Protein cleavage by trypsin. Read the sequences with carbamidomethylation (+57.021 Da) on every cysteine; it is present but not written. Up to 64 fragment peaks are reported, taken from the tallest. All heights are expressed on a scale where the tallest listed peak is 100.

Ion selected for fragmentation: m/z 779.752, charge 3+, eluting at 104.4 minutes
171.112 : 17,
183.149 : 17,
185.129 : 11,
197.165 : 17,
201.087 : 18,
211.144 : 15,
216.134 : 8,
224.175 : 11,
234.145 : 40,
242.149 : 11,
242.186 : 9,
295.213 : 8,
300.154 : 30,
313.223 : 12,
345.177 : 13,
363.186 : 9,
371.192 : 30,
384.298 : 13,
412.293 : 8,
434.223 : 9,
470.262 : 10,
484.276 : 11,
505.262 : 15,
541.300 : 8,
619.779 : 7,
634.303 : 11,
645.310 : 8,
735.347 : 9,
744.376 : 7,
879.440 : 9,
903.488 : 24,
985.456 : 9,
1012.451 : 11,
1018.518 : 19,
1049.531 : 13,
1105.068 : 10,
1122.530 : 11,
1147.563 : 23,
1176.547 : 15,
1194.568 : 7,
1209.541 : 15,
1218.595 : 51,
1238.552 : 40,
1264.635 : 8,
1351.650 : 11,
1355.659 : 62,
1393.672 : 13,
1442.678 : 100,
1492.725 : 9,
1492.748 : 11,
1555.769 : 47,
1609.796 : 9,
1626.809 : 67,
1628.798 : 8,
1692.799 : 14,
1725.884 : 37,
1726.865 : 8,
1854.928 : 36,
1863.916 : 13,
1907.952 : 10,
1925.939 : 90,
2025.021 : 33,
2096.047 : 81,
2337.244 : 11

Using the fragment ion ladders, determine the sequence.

With m/z 779.752 and charge 3+, the precursor has a neutral mass of 2336.234 Da.

y series | from C-terminus | start H2O + H+ (19.018):
y2 234.145: +215.127 = possibly K + S (order not shown)
y3 363.186: +129.041 = E
y4 434.223: +71.037 = A
y5 505.262: +71.039 = A
y6 634.303: +129.041 = E
y8 903.488: +269.185 = possibly L/I + R (order not shown)
y9 1018.518: +115.030 = D
y10 1147.563: +129.045 = E
y11 1218.595: +71.032 = A
y12 1355.659: +137.064 = H
y13 1442.678: +87.019 = S
y14 1555.769: +113.091 = L/I
y15 1626.809: +71.040 = A
y16 1725.884: +99.075 = V
y17 1854.928: +129.044 = E
y19 2025.021: +170.093 = possibly A + V, or G + L/I (order not shown)
y20 2096.047: +71.026 = A
Last y -> MH+ (whole peptide): 241.19 = possibly K + L/I (order not shown)

b ions, from the N-terminus, starting at a proton (1.007):
b2 242.186: +241.179 = possibly K + L/I (order not shown)
b3 313.223: +71.037 = A
b4 412.293: +99.070 = V

b 412.293 plus y 1854.928 differs from the neutral mass plus two protons by 71.03 = A

Together the steps give <241.179>AVAEVALSHAED<269.185>EAAE<215.127>, with each open stretch written as its mass. I and L are not distinguished.

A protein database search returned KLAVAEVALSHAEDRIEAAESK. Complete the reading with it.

- KL: calculated 241.179, observed 241.179
- RI: calculated 269.185, observed 269.185
- SK: calculated 215.127, observed 215.127
Its calculated mass is 2336.234 Da, and the precursor gives 2336.234.

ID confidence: 99%
Ions assigned:
ion	m/z
internal-AV	171.112
internal-LA	185.129
internal-AE	201.087
y2-H2O	216.134
b2-H2O	224.175
y2	234.145
internal-AVA	242.149
b2	242.186
b3-H2O	295.213
internal-VAE	300.154
b3	313.223
y3-H2O	345.177
y3	363.186
internal-AVAE	371.192
a4	384.298
b4	412.293
y4	434.223
y5	505.262
y6	634.303
y8	903.488
y9	1018.518
y21++	1105.068
y10	1147.563
y11	1218.595
y12	1355.659
y13	1442.678
y14	1555.769
y15-NH3	1609.796
y15	1626.809
y16	1725.884
y17	1854.928
y18-H2O	1907.952
y18	1925.939
y19	2025.021
y20	2096.047
precursor	2337.244